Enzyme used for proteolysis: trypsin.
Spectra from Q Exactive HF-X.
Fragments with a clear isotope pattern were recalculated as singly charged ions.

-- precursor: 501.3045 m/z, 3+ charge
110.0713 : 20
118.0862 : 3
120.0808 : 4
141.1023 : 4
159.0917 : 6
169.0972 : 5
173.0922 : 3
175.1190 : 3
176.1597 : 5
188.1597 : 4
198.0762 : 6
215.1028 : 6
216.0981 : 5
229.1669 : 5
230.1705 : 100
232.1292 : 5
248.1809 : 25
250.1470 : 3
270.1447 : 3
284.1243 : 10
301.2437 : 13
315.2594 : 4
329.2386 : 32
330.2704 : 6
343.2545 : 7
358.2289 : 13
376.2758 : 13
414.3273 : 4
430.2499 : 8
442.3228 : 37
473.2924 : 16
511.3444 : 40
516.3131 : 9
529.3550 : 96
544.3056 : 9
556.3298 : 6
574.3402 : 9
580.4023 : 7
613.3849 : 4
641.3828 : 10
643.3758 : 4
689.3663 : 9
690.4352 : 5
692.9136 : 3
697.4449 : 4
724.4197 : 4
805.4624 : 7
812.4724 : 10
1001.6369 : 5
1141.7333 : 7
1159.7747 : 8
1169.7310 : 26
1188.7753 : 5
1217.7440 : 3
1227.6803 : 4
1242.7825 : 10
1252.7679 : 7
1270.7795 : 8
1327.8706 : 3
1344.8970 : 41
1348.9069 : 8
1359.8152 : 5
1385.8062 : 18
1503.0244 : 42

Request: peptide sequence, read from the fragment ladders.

The precursor ion (m/z 501.3045, charge 3+) has a neutral mass of 1500.892 Da.

Start at 19.018 (water plus a proton) and follow the y series from the C-terminus:
y1 118.0862: +99.0684 = V
y2 232.1292: +114.0430 = N
y4 690.4352: +458.3060 = a gap consistent with K(+229.16) + T
y5 805.4624: +115.0272 = D
Subtracting the last y ion from MH+: 696.44 = a gap of unknown composition

b series, read from the N-terminus, starting from a proton (1.007):
b1 329.2386: +328.2313 = V with the terminal +229.16
b2 442.3228: +113.0842 = L/I
b3 529.3550: +87.0322 = S
b5 697.4449: +168.0899 = a gap consistent with A + P
b6 812.4724: +115.0275 = D
b7 1169.7310: +357.2586 = K(+229.16)
b8 1270.7795: +101.0485 = T
(MH+ - H2O) less the final b ion: 213.11 = a gap consistent with G + R, or N + V

Together the steps give (+229.16)-VLS[168.0899]DK(+229.16)TNV, with each open stretch written as its mass. L stands for leucine or isoleucine, which have the same mass.

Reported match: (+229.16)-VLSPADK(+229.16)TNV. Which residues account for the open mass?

- PA: calculated 168.090, observed 168.0899
Calculated mass 1500.892 Da; observed 1500.892 Da.

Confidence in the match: confident, 99%
Matched peaks: 118.0862 is y1+ | 232.1292 is y2+ | 690.4352 is y4+ | 805.4624 is y5+ | 329.2386 is b1+ | 442.3228 is b2+ | 529.3550 is b3+ | 697.4449 is b5+ | 812.4724 is b6+ | 1169.7310 is b7+ | 1270.7795 is b8+ | 692.9136 is b9++ | 215.1028 is y2-NH3+ | 511.3444 is b3-H2O+ | 1252.7679 is b8-H2O+ | 301.2437 is a1+ | 414.3273 is a2+ | 1141.7333 is a7+ | 1242.7825 is a8+ | 284.1243 is int. PAD | 556.3298 is int. DK(+229.16)T-H2O | 574.3402 is int. DK(+229.16)T | 641.3828 is int. PADK(+229.16) | 230.1705 is whole tag